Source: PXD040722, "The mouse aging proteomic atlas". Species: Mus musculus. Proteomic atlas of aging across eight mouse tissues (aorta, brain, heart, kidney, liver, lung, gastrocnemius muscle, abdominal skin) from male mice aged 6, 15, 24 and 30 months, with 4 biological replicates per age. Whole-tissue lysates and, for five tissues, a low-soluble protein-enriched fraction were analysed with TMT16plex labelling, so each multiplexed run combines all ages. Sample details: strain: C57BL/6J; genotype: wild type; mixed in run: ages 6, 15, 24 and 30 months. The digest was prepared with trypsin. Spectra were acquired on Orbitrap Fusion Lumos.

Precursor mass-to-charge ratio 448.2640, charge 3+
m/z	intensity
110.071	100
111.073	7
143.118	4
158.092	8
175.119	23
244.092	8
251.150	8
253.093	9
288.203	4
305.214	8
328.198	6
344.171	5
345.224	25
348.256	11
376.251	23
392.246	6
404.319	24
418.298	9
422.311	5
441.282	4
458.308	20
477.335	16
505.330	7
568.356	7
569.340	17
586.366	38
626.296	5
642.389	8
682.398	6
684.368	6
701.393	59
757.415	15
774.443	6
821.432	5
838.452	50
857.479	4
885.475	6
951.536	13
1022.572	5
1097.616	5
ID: no confident match